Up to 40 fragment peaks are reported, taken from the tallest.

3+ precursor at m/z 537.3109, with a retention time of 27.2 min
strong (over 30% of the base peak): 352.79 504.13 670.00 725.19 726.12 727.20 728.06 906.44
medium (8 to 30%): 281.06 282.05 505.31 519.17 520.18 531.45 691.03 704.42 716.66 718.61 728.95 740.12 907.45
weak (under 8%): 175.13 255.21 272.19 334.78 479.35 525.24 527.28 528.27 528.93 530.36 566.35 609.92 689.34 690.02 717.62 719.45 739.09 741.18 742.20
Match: [TMTpro]-SSPQSDK[TMTpro]PR
Estimated confidence: 0.99
Formula: C56[13C]14H118N16[15N]4O22
Theoretical neutral mass: 1608.9081 Da
Error: +1.7 ppm
Share of listed intensity explained: 22%
Bonds covered: 5 of 8
From protein: Disabled homolog 1 (Dab1, Q8CJH2)
Taxon: Rattus norvegicus
Observed mass: 1608.911 Da
Residues whose order the peaks leave open: P3-Q4, S5-K7
Explained peaks: 352.79 -> b4++ | 670.00 -> b7++ | 906.44 -> b6+ or y5+ | 531.45 -> precursor-H2O+++ | 704.42 -> y3+ or b4+ | 718.61 -> b8++ | 479.35 -> b2+ | 272.19 -> y2+ | 609.92 -> y8++ | 175.13 -> y1+ | 566.35 -> y7++ | 255.21 -> y2-NH3+

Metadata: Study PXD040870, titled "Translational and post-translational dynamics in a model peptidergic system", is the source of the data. Sample source (organism): Rattus norvegicus. Recorded for this sample: strain: Sprague Dawley; material: supraoptic nucleus (neuronal cell bodies); group: treatments mixed within TMT plex: control and 48 h water deprivation; fraction: 12. Enzyme used for proteolysis: trypsin. The mass spectrometer used was Orbitrap Fusion Lumos, with CID as the fragmentation method. Expect fragment mass errors of up to 0.5 m/z.